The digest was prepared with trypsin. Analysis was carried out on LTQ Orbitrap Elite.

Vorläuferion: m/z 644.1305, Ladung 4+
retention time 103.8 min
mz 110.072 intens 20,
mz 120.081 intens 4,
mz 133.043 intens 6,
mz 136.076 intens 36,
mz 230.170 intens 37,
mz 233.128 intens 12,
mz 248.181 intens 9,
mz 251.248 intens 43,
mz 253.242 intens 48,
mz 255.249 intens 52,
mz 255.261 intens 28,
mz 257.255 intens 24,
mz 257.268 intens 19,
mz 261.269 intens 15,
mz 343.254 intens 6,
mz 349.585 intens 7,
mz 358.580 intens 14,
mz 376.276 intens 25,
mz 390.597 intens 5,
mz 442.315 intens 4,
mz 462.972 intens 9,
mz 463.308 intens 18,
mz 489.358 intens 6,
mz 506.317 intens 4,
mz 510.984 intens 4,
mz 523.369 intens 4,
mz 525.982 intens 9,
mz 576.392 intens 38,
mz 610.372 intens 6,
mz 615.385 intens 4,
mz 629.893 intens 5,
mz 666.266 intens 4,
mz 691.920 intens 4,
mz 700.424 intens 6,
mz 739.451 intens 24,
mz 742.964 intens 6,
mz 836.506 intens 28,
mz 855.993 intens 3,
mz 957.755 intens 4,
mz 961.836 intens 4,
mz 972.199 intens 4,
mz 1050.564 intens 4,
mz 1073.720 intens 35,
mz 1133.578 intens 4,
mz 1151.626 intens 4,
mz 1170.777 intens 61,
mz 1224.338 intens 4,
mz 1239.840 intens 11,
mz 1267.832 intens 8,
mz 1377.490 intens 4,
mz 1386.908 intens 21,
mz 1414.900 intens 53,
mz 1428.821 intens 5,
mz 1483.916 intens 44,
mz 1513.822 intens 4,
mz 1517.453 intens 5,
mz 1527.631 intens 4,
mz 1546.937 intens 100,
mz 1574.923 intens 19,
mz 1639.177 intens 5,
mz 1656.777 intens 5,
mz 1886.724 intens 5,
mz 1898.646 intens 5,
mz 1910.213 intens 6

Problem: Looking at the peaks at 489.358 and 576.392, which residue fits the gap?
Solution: The spacing of 87.034 matches serine (S), whose residue mass is 87.032.

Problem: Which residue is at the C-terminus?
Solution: Lysine [K].

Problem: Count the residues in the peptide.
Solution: Residue count: 13.

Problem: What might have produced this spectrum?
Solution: [TMT6plex]-K[TMT6plex]K[TMT6plex]EPPFC[Carbamidomethyl]YPYSLK[TMT6plex] (confidence 0.99)

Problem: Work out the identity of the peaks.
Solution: 120.081 (immonium F), 133.043 (immonium C(cam)), 136.076 (immonium Y), 230.170 (intact tag), 358.580 (b3+++), 376.276 (y1), 489.358 (y2), 576.392 (y3), 739.451 (y4), 836.506 (y5), 1073.720 (b3), 1170.777 (b4), 1239.840 (a5), 1267.832 (b5), 1386.908 (a6), 1414.900 (b6), 1546.937 (a7), 1574.923 (b7)

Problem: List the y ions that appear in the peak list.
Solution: y1, y2, y3, y4 and y5.

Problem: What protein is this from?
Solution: Translocation protein SEC63 homolog (A0A3Q2DLG4), residues 288 to 300; number of other genes with the same peptide: 1.

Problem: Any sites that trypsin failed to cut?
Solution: 2, on the C-terminal side of K1 and K2.

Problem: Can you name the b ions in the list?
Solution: b3, b4, b5, b6 and b7.